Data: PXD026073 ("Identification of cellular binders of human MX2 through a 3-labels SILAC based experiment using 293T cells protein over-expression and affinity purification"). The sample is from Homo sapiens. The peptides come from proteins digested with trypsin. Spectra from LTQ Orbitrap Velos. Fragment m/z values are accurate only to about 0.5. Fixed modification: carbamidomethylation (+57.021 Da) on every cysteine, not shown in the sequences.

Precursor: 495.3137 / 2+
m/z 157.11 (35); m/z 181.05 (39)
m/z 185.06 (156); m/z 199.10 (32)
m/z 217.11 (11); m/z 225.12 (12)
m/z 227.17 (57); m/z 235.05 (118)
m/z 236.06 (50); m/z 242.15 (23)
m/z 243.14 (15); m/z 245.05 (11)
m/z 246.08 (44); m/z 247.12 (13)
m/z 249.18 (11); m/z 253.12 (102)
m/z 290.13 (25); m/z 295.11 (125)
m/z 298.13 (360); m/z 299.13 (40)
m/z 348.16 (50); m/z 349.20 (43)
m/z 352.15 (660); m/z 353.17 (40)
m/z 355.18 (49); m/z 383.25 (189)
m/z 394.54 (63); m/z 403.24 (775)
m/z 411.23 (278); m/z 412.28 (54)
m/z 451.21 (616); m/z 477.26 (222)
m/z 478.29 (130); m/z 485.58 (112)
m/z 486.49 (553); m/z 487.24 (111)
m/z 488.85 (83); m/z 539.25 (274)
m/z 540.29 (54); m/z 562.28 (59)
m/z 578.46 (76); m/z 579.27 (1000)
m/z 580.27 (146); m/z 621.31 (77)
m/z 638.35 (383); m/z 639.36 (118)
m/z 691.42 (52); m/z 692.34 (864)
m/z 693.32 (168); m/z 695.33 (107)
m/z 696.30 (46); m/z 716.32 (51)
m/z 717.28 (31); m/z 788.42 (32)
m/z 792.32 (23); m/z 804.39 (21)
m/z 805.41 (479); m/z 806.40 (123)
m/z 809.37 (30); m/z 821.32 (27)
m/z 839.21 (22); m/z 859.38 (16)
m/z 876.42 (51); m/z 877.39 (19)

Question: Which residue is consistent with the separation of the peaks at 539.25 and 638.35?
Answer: The interval measures 99.10 and matches valine (V), residue mass 99.07.

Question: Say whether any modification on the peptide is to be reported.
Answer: Yes. The peptide carries the following: a heavy SILAC label on R9.

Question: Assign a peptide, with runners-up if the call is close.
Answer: LAILQVGNR(+6.02) [firm]

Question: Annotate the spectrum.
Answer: a2+ (157.11), y1+ (181.05), b2+ (185.06), y5++ (290.13), y2+ (295.11), b3+ (298.13), y3+ (352.15), y3+ iso1 (353.17), a4+ (383.25), y7++ (403.24), b4+ (411.23), b4+ iso1 (412.28), y4+ (451.21), prec-H2O++ (486.49), prec-NH3++ (487.24), b5+ (539.25), b5+ iso1 (540.29), y5-NH3+ (562.28), y5+ (579.27), y5+ iso1 (580.27), b6-NH3+ (621.31), b6+ (638.35), b6+ iso1 (639.36), y6+ (692.34), y6+ iso1 (693.32), b7+ (695.33), b7+ iso1 (696.30), y7-NH3+ (788.42), b8-NH3+ (792.32), y7+ (805.41), y7+ iso1 (806.40), b8+ (809.37), y8+ (876.42), y8+ iso1 (877.39)

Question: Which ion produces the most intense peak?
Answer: The peak at m/z 579.27 belongs to y5+, i.e. the last 5 residues (QVGNR), charge 1+.